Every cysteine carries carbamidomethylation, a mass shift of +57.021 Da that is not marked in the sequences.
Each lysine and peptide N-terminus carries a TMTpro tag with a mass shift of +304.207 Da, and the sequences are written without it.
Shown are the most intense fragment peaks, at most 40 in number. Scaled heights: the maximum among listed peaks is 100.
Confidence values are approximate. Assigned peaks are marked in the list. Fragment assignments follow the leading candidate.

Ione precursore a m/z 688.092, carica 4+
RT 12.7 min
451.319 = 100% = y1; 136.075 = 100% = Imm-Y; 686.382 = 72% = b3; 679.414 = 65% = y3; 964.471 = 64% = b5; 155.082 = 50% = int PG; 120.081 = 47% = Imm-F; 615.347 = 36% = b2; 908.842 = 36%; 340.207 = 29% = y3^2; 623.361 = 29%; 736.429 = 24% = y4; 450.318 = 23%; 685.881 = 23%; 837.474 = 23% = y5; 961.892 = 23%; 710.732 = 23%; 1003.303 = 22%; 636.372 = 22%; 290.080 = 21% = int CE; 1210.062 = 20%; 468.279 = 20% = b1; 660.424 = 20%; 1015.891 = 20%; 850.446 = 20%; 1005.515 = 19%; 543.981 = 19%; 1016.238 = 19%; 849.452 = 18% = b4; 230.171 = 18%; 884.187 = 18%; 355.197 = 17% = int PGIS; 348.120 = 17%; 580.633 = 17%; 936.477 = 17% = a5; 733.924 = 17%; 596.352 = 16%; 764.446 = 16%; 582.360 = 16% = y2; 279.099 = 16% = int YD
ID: YFAYDCEASFPGISTGPMK [very strong]
Modifications: only the fixed ones
Elemental formula: C113[13C]14H187N23[15N]4O36S2
Theoretical neutral mass: 2748.3425 Da
Bond coverage: 10 of 18
Protein match: Laminin subunit beta-1 (LAMB1, P07942)
Species: Homo sapiens
Measured neutral mass: 2748.339 Da
Residues whose order the peaks leave open: C6-S14

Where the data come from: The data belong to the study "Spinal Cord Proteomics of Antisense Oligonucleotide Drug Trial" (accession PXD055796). Organism of origin: Homo sapiens. Proteins were digested with trypsin. The measurements used Orbitrap Astral as the mass spectrometer and HCD for fragmentation.